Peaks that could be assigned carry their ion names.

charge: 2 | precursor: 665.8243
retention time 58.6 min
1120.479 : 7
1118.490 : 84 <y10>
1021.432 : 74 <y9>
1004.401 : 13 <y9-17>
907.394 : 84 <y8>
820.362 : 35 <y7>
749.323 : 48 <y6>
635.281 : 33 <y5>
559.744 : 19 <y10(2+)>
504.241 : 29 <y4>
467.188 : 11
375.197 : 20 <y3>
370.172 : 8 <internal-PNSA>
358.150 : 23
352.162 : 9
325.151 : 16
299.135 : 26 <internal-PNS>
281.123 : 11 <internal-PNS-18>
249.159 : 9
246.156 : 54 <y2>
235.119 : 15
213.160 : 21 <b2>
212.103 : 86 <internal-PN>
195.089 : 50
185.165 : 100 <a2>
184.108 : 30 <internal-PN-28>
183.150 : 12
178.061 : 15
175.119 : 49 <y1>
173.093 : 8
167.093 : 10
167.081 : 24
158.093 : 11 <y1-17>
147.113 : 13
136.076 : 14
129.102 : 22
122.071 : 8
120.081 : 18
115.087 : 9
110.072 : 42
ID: VLPNSANMEEAR
Match confidence: 99%
Could also be: none
Mods: none | Elemental formula: C54H91N17O20S | Calculated mass: 1329.6347 Da | Cleavages seen: 10 of 11 | Order not fixed by the main ion series: V1-L2

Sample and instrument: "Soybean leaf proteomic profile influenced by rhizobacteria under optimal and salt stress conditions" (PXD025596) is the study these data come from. In terms of species, the sample is from Glycine max. Sample conditions: material: leaf; setting: growth chamber, vermiculite; time: 28 days after planting. enzyme=trypsin. Spectra were acquired on Q Exactive HF.